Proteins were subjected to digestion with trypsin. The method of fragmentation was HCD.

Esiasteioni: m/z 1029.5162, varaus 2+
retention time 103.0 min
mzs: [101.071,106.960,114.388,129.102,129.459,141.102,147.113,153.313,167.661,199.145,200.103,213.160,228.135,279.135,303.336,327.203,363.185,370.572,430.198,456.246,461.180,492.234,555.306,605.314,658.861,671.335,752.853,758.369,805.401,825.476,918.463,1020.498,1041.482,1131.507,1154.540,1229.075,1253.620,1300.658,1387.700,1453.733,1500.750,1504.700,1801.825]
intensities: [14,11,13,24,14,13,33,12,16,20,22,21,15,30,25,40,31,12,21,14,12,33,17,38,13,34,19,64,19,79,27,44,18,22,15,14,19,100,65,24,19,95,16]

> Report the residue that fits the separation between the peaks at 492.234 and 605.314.
Subtraction gives 113.080, which matches the residue mass of leucine or isoleucine (L/I) (113.084).

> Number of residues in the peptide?
Its length is 19 residues.

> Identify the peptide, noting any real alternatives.
KEGDQLSPGEVIAEIETDK
Match confidence: 0.99

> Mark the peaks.
101.071 (imm(Q)); 129.102 (y1-18); 147.113 (y1); 213.160 (internal VI); 363.185 (y3); 430.198 (b4); 492.234 (y4); 605.314 (y5); 671.335 (b6); 758.369 (b7); 805.401 (y7); 918.463 (y8); 1020.498 (precursor-18^2); 1041.482 (b10); 1253.620 (b12); 1300.658 (y12); 1387.700 (y13); 1453.733 (b14); 1500.750 (y14)

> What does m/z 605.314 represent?
m/z 605.314 = y5; the last 5 residues (IETDK), charge 1+.

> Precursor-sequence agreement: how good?
+0.7 ppm, based on a calculated m/z of 1029.5155.

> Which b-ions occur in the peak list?
b4, b6, b7, b10, b12 and b14.